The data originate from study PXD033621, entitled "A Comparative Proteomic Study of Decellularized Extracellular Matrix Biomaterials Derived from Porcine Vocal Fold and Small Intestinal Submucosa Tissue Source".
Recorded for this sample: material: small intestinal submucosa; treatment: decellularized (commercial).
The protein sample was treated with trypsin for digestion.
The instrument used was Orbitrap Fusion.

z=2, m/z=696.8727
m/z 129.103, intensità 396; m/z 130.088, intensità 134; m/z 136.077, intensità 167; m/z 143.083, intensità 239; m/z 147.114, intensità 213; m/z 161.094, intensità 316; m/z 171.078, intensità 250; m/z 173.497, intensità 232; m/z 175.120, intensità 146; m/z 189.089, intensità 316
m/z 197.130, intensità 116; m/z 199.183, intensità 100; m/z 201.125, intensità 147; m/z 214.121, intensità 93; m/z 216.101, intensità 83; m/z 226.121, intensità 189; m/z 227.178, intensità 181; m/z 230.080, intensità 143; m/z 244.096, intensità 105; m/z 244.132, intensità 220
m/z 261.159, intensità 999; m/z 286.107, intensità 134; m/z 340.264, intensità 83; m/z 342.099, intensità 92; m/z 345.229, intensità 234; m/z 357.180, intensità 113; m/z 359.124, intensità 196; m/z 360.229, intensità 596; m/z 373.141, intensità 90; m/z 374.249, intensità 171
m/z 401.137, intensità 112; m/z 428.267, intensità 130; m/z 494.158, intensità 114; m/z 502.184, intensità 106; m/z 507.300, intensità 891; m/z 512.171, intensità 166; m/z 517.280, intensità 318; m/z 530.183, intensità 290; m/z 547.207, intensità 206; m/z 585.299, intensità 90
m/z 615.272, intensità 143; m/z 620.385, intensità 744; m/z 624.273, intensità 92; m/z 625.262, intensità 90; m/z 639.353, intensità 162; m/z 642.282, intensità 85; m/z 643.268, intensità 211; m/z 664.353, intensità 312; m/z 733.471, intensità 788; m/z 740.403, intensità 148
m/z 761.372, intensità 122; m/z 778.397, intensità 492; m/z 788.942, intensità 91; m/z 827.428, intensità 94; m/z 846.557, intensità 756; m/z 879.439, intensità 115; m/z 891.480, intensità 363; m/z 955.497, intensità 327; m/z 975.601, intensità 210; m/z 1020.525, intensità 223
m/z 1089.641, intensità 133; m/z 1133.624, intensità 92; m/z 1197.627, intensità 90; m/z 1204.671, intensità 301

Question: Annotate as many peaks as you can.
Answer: {"147.114": "y1 +K", "261.159": "y2 +N", "360.229": "y3 +V", "507.300": "y4 +F", "620.385": "y5 +L", "733.471": "y6 +L", "846.557": "y7 +L", "975.601": "y8 +E", "1089.641": "y9 +N", "1204.671": "y10 +D", "189.089": "b2 +ST", "547.207": "b5 +DNE", "129.103": "y1-H2O", "130.088": "y1-NH3", "244.132": "y2-NH3", "171.078": "b2-H2O", "286.107": "b3-H2O", "401.137": "b4-NH3", "530.183": "b5-NH3", "642.282": "b6-H2O", "643.268": "b6-NH3", "161.094": "a2", "199.183": "LL-CO internal", "214.121": "VN internal", "216.101": "NE-CO internal", "227.178": "LL internal", "230.080": "DN internal", "244.096": "NE internal", "340.264": "LLL internal", "357.180": "NEL internal", "359.124": "DNE internal", "374.249": "LLF internal"}

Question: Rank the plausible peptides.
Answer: STDNELLLFVNK
How sure: almost certain

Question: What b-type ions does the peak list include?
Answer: b2 and b5.